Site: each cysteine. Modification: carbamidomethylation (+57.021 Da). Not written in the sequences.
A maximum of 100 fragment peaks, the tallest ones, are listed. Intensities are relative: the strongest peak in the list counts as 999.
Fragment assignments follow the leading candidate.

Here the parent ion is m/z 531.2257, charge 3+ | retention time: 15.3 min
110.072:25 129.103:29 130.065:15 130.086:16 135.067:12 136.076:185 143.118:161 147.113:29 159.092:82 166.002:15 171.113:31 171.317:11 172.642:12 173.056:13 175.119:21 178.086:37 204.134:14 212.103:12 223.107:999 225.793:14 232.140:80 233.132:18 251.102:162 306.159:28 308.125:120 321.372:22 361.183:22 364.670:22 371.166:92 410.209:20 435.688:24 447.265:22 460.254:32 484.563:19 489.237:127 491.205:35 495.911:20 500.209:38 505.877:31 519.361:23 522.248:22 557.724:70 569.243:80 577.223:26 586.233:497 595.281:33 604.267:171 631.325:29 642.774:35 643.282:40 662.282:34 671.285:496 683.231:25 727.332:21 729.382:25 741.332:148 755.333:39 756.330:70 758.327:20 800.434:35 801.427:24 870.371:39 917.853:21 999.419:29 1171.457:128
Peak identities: 110.072: immonium H | 136.076: immonium Y | 143.118: int. GI-CO | 171.113: int. GI | 173.056: int. GD | 175.119: y1 | 223.107: a2 | 232.140: y2 | 251.102: b2 | 308.125: b3 | 361.183: y3 | 371.166: y6 2+ | 435.688: y7 2+ | 489.237: y4 | 491.205: y8-H2O 2+ | 500.209: y8 2+ | 557.724: y9 2+ | 577.223: y10-H2O 2+ | 586.233: y10 2+ | 604.267: y5 | 642.774: y11 2+ | 662.282: y12-H2O 2+ | 671.285: y12 2+ | 741.332: y6 | 870.371: y7 | 999.419: y8 | 1171.457: y10
Match: SYGIGDEEHDQEGR, 99%
PTMs: none | Chemical formula: C64H94N20O28 | Theoretical neutral mass: 1590.6546 Da | Mass error: +0.4 ppm | Bond coverage: 12 of 13 | From protein: DNA repair nuclease/redox regulator APEX1 (APEX1, P27695) | Protein positions: 143-156 | Species: Homo sapiens | Residues the ladder does not order: S1-Y2

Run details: Material from Homo sapiens was analysed. For these spectra the fragmentation method was HCD.